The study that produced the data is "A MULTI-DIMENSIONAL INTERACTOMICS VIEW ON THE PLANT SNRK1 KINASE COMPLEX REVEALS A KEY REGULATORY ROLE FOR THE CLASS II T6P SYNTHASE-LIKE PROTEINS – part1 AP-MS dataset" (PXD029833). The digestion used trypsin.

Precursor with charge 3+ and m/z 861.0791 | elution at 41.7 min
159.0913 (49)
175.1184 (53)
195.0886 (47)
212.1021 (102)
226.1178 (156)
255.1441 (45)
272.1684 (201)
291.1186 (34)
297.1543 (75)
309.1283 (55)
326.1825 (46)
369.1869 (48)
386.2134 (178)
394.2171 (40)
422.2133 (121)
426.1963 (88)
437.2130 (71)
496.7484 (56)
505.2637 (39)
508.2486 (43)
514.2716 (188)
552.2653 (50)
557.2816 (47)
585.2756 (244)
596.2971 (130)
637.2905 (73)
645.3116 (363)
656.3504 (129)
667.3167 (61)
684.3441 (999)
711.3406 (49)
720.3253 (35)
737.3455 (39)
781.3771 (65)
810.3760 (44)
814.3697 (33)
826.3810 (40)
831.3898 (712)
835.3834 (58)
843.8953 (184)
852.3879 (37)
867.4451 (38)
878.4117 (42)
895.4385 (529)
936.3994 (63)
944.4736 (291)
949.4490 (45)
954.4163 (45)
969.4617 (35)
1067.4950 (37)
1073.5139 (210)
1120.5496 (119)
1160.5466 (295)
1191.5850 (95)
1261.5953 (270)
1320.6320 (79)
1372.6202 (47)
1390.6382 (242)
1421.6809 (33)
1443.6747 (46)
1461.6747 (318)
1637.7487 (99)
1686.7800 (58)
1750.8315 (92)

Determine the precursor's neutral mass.
The m/z less the proton mass (1.00728), all multiplied by 3, is 2580.215 Da.

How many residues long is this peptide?
Residues: 22.

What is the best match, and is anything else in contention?
HGNIYVPNPQAETSEIWMQNPR, 99%

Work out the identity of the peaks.
* 159.0913 = Imm-W
* 175.1184 = y1+
* 195.0886 = b2+
* 212.1021 = internal PN
* 226.1178 = internal PQ
* 255.1441 = y2-NH3+
* 272.1684 = y2+
* 291.1186 = b3-H2O+
* 297.1543 = internal PQA
* 309.1283 = b3+
* 369.1869 = y3-NH3+
* 386.2134 = y3+
* 394.2171 = a4+
* 422.2133 = b4+
* 426.1963 = internal PQAE
* 437.2130 = internal PNPQ
* 496.7484 = b9++
* 508.2486 = internal PNPQA
* 514.2716 = y4+
* 552.2653 = b10-NH3++
* 557.2816 = a5+
* 585.2756 = b5+
* 596.2971 = b11++
* 637.2905 = internal PNPQAE
* 645.3116 = y5+
* 656.3504 = a6+
* 667.3167 = b6-NH3+
* 684.3441 = b6+
* 711.3406 = b13++
* 810.3760 = b15-H2O++
* 814.3697 = y6-NH3+
* 831.3898 = y6+
* 835.3834 = y14-NH3++
* 843.8953 = y14++
* 867.4451 = a8+
* 878.4117 = b8-NH3+
* 895.4385 = b8+
* 944.4736 = y7+
* 949.4490 = y16++
* 1073.5139 = y8+
* 1120.5496 = b10+
* 1160.5466 = y9+
* 1191.5850 = b11+
* 1261.5953 = y10+
* 1320.6320 = b12+
* 1372.6202 = y11-H2O+
* 1390.6382 = y11+
* 1421.6809 = b13+
* 1443.6747 = y12-H2O+
* 1461.6747 = y12+
* 1637.7487 = b15+
* 1686.7800 = y14+
* 1750.8315 = b16+

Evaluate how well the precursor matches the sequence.
Error -1.0 ppm vs. calculated m/z 861.0799.